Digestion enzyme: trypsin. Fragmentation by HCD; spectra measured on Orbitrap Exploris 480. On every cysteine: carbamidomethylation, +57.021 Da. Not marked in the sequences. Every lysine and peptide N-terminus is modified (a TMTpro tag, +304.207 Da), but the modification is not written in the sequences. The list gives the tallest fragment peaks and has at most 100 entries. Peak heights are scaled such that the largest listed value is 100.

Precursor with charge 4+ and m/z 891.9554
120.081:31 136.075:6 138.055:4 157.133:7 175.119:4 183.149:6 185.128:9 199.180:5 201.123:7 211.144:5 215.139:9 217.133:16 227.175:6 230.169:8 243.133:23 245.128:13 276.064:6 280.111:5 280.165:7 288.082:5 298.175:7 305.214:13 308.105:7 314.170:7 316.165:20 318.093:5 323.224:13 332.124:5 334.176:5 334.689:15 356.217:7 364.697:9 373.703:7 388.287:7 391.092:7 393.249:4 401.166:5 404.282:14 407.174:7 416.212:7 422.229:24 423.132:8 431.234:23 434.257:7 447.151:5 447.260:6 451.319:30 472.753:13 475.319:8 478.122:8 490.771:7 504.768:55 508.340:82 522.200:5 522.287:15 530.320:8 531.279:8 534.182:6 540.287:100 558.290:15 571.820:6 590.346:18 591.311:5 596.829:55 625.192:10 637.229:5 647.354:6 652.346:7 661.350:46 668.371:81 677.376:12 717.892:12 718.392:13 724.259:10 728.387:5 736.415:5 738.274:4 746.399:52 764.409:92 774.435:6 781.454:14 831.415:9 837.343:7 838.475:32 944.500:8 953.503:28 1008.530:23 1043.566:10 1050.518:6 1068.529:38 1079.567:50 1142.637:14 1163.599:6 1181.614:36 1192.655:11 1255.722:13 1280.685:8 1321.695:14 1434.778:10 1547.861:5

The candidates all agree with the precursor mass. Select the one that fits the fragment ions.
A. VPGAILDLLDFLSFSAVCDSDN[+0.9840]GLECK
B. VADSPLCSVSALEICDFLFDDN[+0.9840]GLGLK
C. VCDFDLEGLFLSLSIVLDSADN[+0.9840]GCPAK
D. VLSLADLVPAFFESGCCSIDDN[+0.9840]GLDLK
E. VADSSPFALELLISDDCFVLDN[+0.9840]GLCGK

E (VADSSPFALELLISDDCFVLDN[+0.9840]GLCGK). Matches (b and y ions) = 2 for A, 6 for B, 2 for C, 2 for D and 22 for E.

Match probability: 99%
Labelled peaks: b5 = 764.409, y2 = 508.340, y3 = 668.371, b5-H2O = 746.399, b8 = 1079.567, y7 = 1068.529, y8 = 1181.614, y5 = 838.475, imm F = 120.081, y1 = 451.319, y6 = 953.503, b7 = 1008.530, LE internal = 243.133, PFA internal = 316.165, b3 = 590.346, PF-CO internal = 217.133, PFALE internal = 558.290, y3²⁺ = 334.689, b10 = 1321.695, y4 = 781.454, b1 = 404.282, PF internal = 245.128, whole tag = 305.214, b4 = 677.376, b9 = 1192.655, b11 = 1434.778, AL internal = 185.128, LE-CO internal = 215.139, SDDC internal = 478.122, y9 = 1280.685, b2 = 475.319, DCF internal = 423.132, DDC internal = 391.092, CFV internal = 407.174, ALE internal = 314.170, IS internal = 201.123, CF internal = 308.105, AL-CO internal = 157.133, LEL internal = 356.217, LL internal = 227.175, y7-H2O = 1050.518, y8-H2O = 1163.599, DC internal = 276.064, LL-CO internal = 199.180, DCFV internal = 522.200, CF-CO internal = 280.111, y8²⁺ = 591.311, DN[+0.9840]G internal = 288.082, LDN[+0.9840]G internal = 401.166, SDD internal = 318.093, a5 = 736.415, b12 = 1547.861